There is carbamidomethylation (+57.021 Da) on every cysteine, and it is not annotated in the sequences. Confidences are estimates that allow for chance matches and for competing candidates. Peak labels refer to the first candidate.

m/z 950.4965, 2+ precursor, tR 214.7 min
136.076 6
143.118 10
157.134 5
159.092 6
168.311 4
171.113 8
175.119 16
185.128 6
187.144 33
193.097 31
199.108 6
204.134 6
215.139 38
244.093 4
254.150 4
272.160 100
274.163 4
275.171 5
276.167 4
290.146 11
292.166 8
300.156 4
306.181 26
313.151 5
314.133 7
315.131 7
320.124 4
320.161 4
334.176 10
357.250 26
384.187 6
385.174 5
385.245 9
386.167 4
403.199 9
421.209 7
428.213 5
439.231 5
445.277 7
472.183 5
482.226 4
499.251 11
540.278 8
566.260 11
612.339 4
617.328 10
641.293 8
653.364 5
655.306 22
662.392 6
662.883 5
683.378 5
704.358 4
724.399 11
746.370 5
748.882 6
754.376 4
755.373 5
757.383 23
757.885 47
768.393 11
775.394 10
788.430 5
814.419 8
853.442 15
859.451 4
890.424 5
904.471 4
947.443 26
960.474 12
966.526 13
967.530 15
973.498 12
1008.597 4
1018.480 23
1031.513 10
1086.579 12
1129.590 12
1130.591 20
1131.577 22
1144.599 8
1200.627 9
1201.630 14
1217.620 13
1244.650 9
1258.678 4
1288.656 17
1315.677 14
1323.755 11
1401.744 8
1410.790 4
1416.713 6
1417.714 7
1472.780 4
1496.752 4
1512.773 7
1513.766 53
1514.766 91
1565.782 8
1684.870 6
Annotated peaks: y2 = 204.134 | y3 = 275.171 | y5 = 445.277 | y7 = 617.328 | y8 = 746.370 | y9 = 859.451 | y10 = 973.498 | y11 = 1086.579 | y12 = 1217.620 | y13 = 1288.656 | y14 = 1401.744 | y15 = 1472.780 | b2 = 185.128 | b3 = 300.156 | b4 = 428.213 | b5 = 499.251 | b6 = 612.339 | b7 = 683.378 | b8 = 814.419 | b5-NH3 = 482.226 | a2 = 157.134 | a3 = 272.160 | internal DQA = 315.131
Candidates:
- ALDQALAMLNLEGN(+0.98)GLAGK [near certain, 98%]
Modifications: deamidation on N14
Monoisotopic mass: 1898.9772 Da
Error: +0.7 ppm
Share of listed intensity explained: 22%
Precursor neutral mass: 1898.978 Da
Residues the ladder does not order: A1-L2, G13-N14, G15-L16, G18-K19

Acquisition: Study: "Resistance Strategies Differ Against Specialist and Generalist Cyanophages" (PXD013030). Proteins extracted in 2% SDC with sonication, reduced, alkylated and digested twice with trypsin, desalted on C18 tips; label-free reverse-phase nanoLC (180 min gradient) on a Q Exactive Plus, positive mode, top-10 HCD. Experimental condition: organism: Synechococcus; treatment: cyanophage infection. Digested with trypsin. Fragmentation by HCD.